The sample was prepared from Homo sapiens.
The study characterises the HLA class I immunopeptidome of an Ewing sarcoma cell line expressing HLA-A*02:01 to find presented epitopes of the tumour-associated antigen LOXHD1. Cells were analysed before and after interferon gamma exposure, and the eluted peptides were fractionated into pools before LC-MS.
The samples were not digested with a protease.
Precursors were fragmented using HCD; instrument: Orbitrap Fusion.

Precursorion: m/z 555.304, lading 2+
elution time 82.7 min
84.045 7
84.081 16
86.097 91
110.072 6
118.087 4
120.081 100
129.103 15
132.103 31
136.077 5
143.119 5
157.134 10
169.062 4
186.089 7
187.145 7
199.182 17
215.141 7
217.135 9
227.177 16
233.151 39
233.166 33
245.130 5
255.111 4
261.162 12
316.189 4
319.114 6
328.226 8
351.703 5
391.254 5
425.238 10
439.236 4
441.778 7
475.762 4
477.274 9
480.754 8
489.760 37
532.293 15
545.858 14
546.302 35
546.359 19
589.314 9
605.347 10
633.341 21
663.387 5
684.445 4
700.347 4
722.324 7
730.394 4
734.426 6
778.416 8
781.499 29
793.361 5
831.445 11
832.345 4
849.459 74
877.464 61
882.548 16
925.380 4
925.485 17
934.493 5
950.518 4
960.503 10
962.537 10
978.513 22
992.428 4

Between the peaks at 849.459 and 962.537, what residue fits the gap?
A gap of 113.078 fits leucine or isoleucine (L/I), residue mass 113.084.

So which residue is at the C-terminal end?
Leucine or isoleucine, symbol L/I.

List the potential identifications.
FLDRTPFTL, probability 99%

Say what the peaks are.
120.081 (F immonium), 86.097 (L/I immonium), 849.459 (y(7)+), 877.464 (b(7)+), 233.151 (y(2)+), 489.760 (b(8)++), 546.302 (prec-H2O++), 233.166 (a(2)+), 132.103 (y(1)+), 978.513 (b(8)+), 633.341 (b(5)+), 532.293 (b(4)+), 261.162 (b(2)+), 831.445 (y(7)-H2O+), 962.537 (y(8)+), 605.347 (a(5)+), 960.503 (b(8)-H2O+), 217.135 (internal-PF-CO), 477.274 (y(4)+), 480.754 (b(8)-H2O++), 215.141 (y(2)-H2O+), 734.426 (y(6)+), 245.130 (internal-PF), 730.394 (b(6)+), 950.518 (a(8)+), 439.236 (b(7)++)
Apparently also in the isolation window: LLTPVRLPSI, charge 2, m/z 554.86; its peaks: 227.177 (b(2)+), 316.189 (y(3)+), 328.226 (b(3)+), 684.445 (y(6)+), 781.499 (y(7)+), 882.548 (y(8)+)